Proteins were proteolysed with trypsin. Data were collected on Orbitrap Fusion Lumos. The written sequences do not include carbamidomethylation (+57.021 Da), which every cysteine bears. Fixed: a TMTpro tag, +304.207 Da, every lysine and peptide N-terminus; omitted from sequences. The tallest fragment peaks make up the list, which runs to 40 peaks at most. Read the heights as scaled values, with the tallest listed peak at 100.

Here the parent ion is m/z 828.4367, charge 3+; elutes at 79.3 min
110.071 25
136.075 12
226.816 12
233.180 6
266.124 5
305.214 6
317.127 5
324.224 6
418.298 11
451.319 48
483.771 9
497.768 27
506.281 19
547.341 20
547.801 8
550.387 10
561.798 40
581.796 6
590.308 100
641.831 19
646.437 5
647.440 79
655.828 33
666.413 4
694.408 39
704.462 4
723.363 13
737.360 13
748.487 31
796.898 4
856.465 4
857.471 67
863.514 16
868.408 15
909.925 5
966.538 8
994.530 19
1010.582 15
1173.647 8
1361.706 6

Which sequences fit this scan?
LEFYHQGMYFDTPVK [very high, 99%]

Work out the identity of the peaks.
110.071 immonium H
136.075 immonium Y
266.124 int(HQ)
305.214 whole tag
317.127 int(QGM)
324.224 y3++
418.298 b1
451.319 y1
497.768 b5++
547.341 b2
550.387 y2
561.798 b6++
581.796 b7-NH3++
590.308 b7++
647.440 y3
655.828 b8++
666.413 a3
694.408 b3
737.360 b9++
748.487 y4
857.471 b4
863.514 y5
868.408 b11++
909.925 b12-H2O++
966.538 a5
994.530 b5
1010.582 y6
1173.647 y7
1361.706 y9

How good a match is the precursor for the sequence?
Calc. m/z 828.4357, error +1.2 ppm.

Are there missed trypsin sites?
None present.

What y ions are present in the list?
y1, y2, y3, y4, y5, y6, y7 and y9.